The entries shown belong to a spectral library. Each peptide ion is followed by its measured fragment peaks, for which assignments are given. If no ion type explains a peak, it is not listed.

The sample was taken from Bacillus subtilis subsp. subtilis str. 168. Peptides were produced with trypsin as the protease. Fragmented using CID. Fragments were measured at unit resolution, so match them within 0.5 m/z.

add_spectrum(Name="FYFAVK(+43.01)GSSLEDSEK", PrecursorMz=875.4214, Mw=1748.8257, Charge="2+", mass_to_charge=np.array([1602.97, 1292.69, 1221.68, 1122.71, 1105.61, 1104.44, 951.50, 894.62, 866.58, 839.58, 807.56, 802.09, 799.48, 782.39, 721.20, 720.31, 711.54, 629.47, 628.51, 607.31, 600.37, 529.32]), RelativeIntensity=np.array([9, 8, 10, 49, 18, 11, 100, 24, 20, 18, 25, 9, 21, 31, 13, 29, 19, 9, 19, 20, 9, 15]), assignment=["y14+", "y12+", "y11+", "y10+", "y10-NH3+", "y10-H2O+", "y9+", "y8+", "precursor-H2O++", "b7-NH3+", "y7+", "y14++", "b6+", "b6-NH3+", "y6+ iso1", "y6+", "y13-H2O++", "b5+ iso1", "b5+", "y5+", "a5+", "b4+"])
Match confidence: 90%